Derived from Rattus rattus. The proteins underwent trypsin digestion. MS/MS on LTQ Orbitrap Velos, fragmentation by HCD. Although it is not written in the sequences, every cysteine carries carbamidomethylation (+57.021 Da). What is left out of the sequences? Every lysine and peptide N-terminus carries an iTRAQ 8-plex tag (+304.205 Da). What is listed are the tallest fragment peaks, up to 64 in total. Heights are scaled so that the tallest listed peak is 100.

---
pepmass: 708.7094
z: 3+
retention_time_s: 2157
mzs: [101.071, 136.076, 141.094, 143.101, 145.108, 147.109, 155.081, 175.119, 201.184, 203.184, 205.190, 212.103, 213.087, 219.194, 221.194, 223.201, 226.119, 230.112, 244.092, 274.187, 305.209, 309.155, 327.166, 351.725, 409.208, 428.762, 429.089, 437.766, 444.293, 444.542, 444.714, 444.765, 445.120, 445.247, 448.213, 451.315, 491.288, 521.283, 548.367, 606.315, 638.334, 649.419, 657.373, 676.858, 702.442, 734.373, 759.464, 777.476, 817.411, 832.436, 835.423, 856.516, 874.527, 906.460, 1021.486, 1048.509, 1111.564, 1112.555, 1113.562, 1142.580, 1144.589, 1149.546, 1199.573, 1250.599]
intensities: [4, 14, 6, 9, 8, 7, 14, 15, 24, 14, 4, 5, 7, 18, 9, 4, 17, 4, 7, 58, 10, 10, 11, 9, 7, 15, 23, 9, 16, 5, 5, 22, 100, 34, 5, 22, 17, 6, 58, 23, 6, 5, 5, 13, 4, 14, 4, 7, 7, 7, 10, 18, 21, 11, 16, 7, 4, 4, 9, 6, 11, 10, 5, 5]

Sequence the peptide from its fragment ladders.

For the precursor at m/z 708.7094 in charge state 3+, the neutral mass is 2123.106 Da.

From the C-terminus, the y series, with water plus one proton (19.018) as its origin:
y1 451.315: +432.297 = K(+304.21)
y2 548.367: +97.052 = P
y3 649.419: +101.052 = T
y ion 777.476: +128.057 = a gap (could be Q, or A + G, in either order)
y ion 874.527: +97.051 = P
Final y -> MH+: 1249.59 = a gap, not read here

Beginning at a proton (1.007), read the b ions from the N-terminus:
b1 491.288: +490.281 = W with the terminal +304.21
b2 606.315: +115.027 = D
b3 734.373: +128.058 = Q
b4 835.423: +101.050 = T
b5 906.460: +71.037 = A
b6 1021.486: +115.026 = D
b7 1149.546: +128.060 = Q
b8 1250.599: +101.053 = T

Reading, N- to C-terminus: WDQTADQTP(128.057 Da)TPK (unresolved stretches are given as masses).

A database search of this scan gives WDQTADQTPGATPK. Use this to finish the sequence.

128.057 Da is GA, whose residues add up to 128.059.
The whole peptide comes to 2123.111 Da, against 2123.106 measured.

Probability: 99%
Labelled peaks: 101.071 = imm(Q) | 212.103 = int(GAT-H2O) | 226.119 = int(PGA) | 230.112 = int(GAT) | 305.209 = cleaved tag | 309.155 = int(QTP-H2O) | 327.166 = int(QTP) | 351.725 = y4-H2O^2 | 428.762 = y6-H2O^2 | 437.766 = y6^2 | 451.315 = y1 | 491.288 = b1 | 548.367 = y2 | 606.315 = b2 | 649.419 = y3 | 702.442 = y4-H2O | 734.373 = b3 | 759.464 = y5-H2O | 777.476 = y5 | 817.411 = y13^2 | 835.423 = b4 | 856.516 = y6-H2O | 874.527 = y6 | 906.460 = b5 | 1021.486 = b6 | 1149.546 = b7 | 1250.599 = b8